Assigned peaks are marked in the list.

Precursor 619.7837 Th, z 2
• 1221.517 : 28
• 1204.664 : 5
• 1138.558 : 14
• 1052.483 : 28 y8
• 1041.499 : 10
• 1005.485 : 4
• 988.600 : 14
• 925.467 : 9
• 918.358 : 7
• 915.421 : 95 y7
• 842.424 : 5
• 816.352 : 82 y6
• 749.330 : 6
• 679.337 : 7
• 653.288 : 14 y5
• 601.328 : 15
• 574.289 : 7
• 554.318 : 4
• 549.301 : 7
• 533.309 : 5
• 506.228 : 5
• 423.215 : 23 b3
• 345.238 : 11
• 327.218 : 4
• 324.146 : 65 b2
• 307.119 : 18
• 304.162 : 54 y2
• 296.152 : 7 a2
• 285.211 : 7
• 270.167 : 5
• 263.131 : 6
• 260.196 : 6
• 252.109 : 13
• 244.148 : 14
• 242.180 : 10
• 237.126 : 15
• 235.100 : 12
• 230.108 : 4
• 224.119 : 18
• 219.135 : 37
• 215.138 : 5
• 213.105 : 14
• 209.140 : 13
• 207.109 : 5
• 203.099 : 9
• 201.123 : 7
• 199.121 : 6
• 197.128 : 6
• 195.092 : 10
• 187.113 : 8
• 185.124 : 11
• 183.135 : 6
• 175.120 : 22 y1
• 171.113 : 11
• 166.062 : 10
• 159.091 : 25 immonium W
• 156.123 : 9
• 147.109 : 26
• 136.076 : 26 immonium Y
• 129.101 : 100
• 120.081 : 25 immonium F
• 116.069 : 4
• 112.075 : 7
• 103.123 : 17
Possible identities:
  WHVYFSDER (99%)
Formula: C58H75N15O16 | Calculated mass: 1237.5516 Da | Mass error: +1.0 ppm | Intensity explained: 43% | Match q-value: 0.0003 | Measured neutral mass: 1237.553 Da | Order not fixed by the main ion series: F5-D7

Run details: Digestion of the proteins employed trypsin.